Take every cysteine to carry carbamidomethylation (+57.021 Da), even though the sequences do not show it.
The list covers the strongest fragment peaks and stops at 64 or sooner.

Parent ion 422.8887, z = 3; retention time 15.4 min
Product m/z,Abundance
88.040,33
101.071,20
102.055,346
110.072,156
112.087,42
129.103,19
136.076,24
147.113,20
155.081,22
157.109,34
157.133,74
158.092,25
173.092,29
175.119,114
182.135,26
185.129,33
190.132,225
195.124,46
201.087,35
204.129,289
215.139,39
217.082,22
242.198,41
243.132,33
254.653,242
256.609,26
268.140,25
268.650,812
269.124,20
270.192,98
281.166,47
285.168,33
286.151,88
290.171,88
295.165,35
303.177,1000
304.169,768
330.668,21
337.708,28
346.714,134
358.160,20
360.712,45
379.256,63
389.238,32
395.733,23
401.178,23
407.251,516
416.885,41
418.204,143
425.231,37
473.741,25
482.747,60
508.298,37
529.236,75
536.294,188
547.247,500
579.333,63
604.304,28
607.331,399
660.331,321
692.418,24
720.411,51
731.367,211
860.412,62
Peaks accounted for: {"88.04": "immonium D", "101.07": "immonium Q", "102.06": "immonium E", "110.07": "immonium H", "112.09": "immonium R-NH3", "157.11": "y1-H2O", "157.13": "internal-AI-CO", "158.09": "y1-NH3", "173.09": "internal-EA-CO", "175.12": "y1", "185.13": "internal-AI", "195.12": "b3-H2O²⁺", "201.09": "internal-EA", "204.13": "b3²⁺", "215.14": "internal-IE-CO", "242.20": "a2", "243.13": "internal-IE", "268.65": "b4²⁺", "270.19": "b2", "285.17": "y2-H2O", "286.15": "y2-NH3", "295.17": "b5-H2O²⁺", "303.18": "y2", "304.17": "b5²⁺", "330.67": "y5²⁺", "358.16": "internal-IED", "360.71": "b6²⁺", "379.26": "a3", "389.24": "b3-H2O", "401.18": "y3-NH3", "407.25": "b3", "416.89": "prec-H2O³⁺", "418.20": "y3", "425.23": "b7²⁺", "473.74": "b8-H2O²⁺", "482.75": "b8²⁺", "508.30": "a4", "529.24": "y4-H2O", "536.29": "b4", "547.25": "y4", "579.33": "a5", "607.33": "b5", "660.33": "y5", "692.42": "a6", "720.41": "b6", "731.37": "y6", "860.41": "y7"}
Peptide call: RLHEAIEDQR
Estimated confidence: almost certain
Modifications: none
Calculated mass: 1265.6476 Da
Precursor error: -2.7 ppm
Intensity explained: 88%
Cleavages seen: 8 of 9
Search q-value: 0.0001
Measured neutral mass: 1265.644 Da
Order not shown by the fragments: R1-L2

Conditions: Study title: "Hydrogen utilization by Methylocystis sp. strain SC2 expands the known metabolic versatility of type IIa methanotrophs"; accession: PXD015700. Sample from Methylocystis hydrogenophila. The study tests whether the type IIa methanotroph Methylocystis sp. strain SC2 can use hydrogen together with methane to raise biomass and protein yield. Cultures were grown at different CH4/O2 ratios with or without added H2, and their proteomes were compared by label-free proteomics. Sample details: strain: SC2; material: cells. The protease here was trypsin. The instrument was Q Exactive.